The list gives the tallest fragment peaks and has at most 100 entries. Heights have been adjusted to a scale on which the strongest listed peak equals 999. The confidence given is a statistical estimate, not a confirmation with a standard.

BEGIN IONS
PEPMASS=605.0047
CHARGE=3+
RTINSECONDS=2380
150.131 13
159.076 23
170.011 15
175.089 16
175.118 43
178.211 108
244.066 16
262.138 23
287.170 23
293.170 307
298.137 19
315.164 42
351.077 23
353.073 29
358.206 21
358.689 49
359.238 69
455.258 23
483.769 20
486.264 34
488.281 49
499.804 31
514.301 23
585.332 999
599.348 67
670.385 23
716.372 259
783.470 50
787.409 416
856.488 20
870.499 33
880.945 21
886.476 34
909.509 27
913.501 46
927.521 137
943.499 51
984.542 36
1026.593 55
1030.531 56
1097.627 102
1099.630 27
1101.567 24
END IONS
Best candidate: AKSAQILASGVAMPEALR
Match confidence: near certain
Modifications: none
Theoretical neutral mass: 1811.9928 Da
Error: -0.3 ppm
Intensity explained: 86%
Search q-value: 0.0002
Species: Mycolicibacterium smegmatis
Fragment assignments:
| m/z | ion |
|---|---|
| 159.076 | int(SA) |
| 175.118 | y1 |
| 287.170 | b3 |
| 293.170 | y5(2+) |
| 298.137 | int(PEA) |
| 315.164 | int(ASGV) |
| 358.206 | b4 |
| 358.689 | y6(2+) |
| 359.238 | y3 |
| 455.258 | b10-H2O(2+) |
| 486.264 | b5 |
| 488.281 | y4 |
| 585.332 | y5 |
| 599.348 | b6 |
| 716.372 | y6 |
| 783.470 | b8 |
| 787.409 | y7 |
| 870.499 | b9 |
| 886.476 | y8 |
| 909.509 | b10-H2O |
| 927.521 | b10 |
| 943.499 | y9 |
| 1026.593 | b11 |
| 1030.531 | y10 |
| 1097.627 | b12 |
| 1101.567 | y11 |

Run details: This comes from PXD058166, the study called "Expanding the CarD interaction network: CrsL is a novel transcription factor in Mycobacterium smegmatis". The sample originates from Mycolicibacterium smegmatis. Conditions of this sample: material: cells; genotype: CarD-FLAG; treatment: anhydrotetracycline induction; dose: 1 ng/mL anhydrotetracycline; time: stationary phase (24 h); medium: Middlebrook 7H9 with 0.2% glycerol and 0.05% Tween 80; extract: anti-FLAG immunoprecipitation eluate. The digesting enzyme was trypsin. Acquisition details: instrument Orbitrap Fusion Lumos, fragmentation HCD.